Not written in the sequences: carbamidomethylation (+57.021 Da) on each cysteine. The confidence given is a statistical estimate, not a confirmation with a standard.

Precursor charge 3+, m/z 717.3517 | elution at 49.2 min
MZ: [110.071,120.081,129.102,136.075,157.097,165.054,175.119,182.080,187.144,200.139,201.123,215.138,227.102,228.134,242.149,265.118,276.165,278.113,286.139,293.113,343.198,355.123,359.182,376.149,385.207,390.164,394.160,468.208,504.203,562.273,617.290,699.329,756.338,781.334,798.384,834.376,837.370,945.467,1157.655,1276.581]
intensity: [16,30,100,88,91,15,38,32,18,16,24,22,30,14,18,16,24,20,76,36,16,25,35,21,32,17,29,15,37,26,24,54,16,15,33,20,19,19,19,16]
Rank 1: GVEVVGVSFDSEFVHNAW[+15.9949]R
Assignment confidence: low, 40%
Close rivals: other (low, 60%)
Neutral mass: 2149.033 Da
Fragment annotation:
H immonium: 110.07
F immonium: 120.08
a2: 129.10
b2: 157.10
y1: 175.12
b3: 286.14
internal VGVS: 343.20
y2-H2O: 359.18
b4: 385.21
y4: 562.27
y5: 699.33
y7: 945.47

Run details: Digestion: trypsin. Spectra from Q Exactive, fragmentation method HCD.